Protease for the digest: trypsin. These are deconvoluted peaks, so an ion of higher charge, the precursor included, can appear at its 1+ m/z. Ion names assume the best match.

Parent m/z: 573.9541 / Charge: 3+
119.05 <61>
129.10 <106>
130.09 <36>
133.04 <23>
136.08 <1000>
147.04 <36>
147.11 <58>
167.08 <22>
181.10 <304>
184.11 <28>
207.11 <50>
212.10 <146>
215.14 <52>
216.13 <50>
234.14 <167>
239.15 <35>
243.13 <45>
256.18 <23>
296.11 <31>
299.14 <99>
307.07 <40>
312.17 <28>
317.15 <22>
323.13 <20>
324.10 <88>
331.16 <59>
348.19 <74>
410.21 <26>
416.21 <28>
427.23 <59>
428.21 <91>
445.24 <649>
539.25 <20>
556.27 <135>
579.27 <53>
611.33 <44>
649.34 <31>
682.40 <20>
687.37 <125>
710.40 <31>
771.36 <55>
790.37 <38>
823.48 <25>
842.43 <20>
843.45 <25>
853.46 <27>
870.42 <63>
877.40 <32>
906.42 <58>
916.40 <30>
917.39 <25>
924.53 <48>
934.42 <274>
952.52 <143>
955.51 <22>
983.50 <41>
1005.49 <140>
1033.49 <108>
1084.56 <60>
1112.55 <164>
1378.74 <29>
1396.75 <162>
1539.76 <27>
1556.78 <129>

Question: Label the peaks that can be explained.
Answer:
129.10,y(1)-H2O+
130.09,y(1)-NH3+
133.04,C(cam) immonium
136.08,Y immonium
147.11,y(1)+
184.11,internal PN-CO
212.10,internal PN
215.14,internal LE-CO
216.13,y(2)-H2O+
234.14,y(2)+
243.13,internal LE
256.18,internal VR
296.11,a(2)+
299.14,internal PNS
324.10,b(2)+
331.16,y(3)-NH3+
348.19,y(3)+
416.21,internal C(+57.02)VR
427.23,y(4)-H2O+
428.21,y(4)-NH3+
445.24,y(4)+
556.27,y(5)-H2O+
579.27,b(4)+
649.34,y(12)++
687.37,y(6)+
790.37,b(6)+
877.40,b(7)+
906.42,a(8)+
916.40,b(8)-H2O+
917.39,b(8)-NH3+
934.42,b(8)+
1005.49,a(9)+
1033.49,b(9)+
1378.74,y(13)-H2O+
1396.75,y(13)+
1539.76,y(14)-NH3+
1556.78,y(14)+

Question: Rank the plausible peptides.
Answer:
  YC(+57.02)VRPNSGVLEPNSK	confident, 99%

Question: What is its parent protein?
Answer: SFRICE_011249 (SFRICE_011249, A0A2H1VV92, Spodoptera frugiperda), residues 54 to 68 (not unique: other genes encoding it, 1).

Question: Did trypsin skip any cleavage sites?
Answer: Missed sites: 0.

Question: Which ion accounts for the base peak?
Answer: The ion Y immonium accounts for m/z 136.08: the immonium ion of tyrosine.